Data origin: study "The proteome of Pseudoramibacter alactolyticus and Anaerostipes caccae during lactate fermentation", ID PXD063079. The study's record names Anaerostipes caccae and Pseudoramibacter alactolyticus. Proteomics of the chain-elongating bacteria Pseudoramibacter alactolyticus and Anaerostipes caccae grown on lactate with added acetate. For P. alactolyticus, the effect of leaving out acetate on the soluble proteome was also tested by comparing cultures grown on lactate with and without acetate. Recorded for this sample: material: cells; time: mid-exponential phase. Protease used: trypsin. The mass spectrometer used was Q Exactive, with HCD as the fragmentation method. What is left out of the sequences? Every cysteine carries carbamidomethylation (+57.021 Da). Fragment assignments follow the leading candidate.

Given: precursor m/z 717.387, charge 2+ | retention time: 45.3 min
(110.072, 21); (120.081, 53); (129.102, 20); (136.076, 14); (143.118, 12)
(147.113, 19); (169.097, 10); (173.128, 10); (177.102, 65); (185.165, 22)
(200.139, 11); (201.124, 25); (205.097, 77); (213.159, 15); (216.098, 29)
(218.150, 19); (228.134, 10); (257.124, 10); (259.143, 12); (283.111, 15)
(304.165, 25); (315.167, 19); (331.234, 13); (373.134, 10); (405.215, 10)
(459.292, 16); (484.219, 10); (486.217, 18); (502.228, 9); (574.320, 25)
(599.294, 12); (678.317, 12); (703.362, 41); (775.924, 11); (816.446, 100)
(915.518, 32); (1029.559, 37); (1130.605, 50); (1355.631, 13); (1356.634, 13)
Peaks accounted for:
  120.081 F immonium
  129.102 y1-H2O
  147.113 y1
  177.102 a2
  185.165 VL-CO internal
  200.139 y2-H2O
  201.124 y2-NH3
  205.097 b2
  213.159 VL internal
  216.098 TN internal
  218.150 y2
  304.165 b3
  315.167 VTN internal
  331.234 y3
  373.134 EDQ internal
  405.215 b4
  459.292 y4
  486.217 LEDQ internal
  502.228 b5-NH3
  574.320 y5
  703.362 y6
  816.446 y7
  915.518 y8
  1029.559 y9
  1130.605 y10
Putative peptide: GFVTNVLEDQIAK (confidence 99%)
Mods: none; Molecular formula: C64H104N16O21; Intensity explained: 80%; Protein: Oxidoreductase NAD-binding domain protein (ANACAC_02626, B0MGB6); Protein's organism: Anaerostipes caccae; Precursor neutral mass: 1432.759 Da; Order not shown by the fragments: G1-F2